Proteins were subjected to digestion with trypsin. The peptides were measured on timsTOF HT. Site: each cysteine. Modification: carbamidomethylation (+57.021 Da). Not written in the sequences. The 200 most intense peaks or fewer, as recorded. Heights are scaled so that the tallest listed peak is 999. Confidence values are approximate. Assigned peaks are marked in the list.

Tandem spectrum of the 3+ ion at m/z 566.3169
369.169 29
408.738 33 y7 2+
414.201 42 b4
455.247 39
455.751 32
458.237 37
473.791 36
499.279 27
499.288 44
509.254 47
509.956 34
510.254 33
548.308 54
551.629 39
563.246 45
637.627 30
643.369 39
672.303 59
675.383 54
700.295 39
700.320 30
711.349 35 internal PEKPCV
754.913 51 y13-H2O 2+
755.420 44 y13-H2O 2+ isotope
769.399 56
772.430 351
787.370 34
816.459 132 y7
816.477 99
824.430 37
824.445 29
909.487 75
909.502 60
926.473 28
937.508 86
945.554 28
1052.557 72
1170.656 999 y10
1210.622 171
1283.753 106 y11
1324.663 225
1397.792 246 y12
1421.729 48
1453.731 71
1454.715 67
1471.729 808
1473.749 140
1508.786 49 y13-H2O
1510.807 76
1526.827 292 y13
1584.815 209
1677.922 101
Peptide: GLENIPEKPCVILSK
Match confidence: highly likely
PTMs: only the fixed ones | Calculated mass: 1695.9229 Da | Error: +3.5 ppm | Intensity explained: 36% | Bond coverage: 5 of 14 | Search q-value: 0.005
Further peaks fit a co-eluting peptide: LLFNDSVHPTITGQR/3 at m/z 566.64, with y6 675.383, b8 926.473, y11 1210.622, y12 1324.663, y13 1471.729, y14 1584.815